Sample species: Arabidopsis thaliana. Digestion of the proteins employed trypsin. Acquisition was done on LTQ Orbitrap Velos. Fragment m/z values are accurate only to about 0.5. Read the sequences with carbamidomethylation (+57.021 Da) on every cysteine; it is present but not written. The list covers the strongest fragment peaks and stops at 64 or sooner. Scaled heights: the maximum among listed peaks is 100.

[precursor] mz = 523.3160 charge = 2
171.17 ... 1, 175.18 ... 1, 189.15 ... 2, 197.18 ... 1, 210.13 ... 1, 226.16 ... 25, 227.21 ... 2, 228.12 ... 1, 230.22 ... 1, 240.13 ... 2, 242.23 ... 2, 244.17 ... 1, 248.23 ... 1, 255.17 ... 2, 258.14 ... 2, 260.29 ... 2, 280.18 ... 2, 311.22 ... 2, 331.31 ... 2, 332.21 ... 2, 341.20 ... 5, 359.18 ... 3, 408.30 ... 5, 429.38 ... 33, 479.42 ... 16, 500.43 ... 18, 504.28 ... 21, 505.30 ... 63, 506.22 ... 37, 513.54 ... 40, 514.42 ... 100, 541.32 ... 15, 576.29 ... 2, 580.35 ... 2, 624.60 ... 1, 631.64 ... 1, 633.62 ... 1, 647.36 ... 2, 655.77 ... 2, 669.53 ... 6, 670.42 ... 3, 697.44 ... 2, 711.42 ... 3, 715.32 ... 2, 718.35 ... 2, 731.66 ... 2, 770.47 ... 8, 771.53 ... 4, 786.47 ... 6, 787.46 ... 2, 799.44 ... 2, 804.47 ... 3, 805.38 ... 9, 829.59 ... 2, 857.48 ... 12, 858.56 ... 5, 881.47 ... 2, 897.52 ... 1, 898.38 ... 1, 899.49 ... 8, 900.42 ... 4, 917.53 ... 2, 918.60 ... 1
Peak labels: 260.29 y2 +LK, 331.31 y3 +A, 541.32 y5 +PL, 669.53 y6 +K, 770.47 y7 +T, 857.48 y8 +S, 429.38 y8²⁺, 189.15 b2 +ST, 505.30 b5 +STK, 786.47 b8 +PLA, 899.49 b9 +L, 258.14 b3-H2O, 359.18 b4-H2O, 881.47 b9-H2O, 514.42 precursor-H2O²⁺, 670.42 y6 M+1, 771.53 y7 M+1, 787.46 b8 M+1, 858.56 y8 M+1, 900.42 b9 M+1
Proposed peptide: STSTKPLALK
Estimated confidence: very high, 99%
Modifications: none
Molecular formula: C46H84N12O15
Monoisotopic mass: 1044.6179 Da
Mass error: -0.4 ppm
Share of listed intensity explained: 55%
Cleavages seen: 7 of 9
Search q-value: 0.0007
Neutral mass: 1044.617 Da
Order not fixed by the main ion series: S1-T2, P6-L7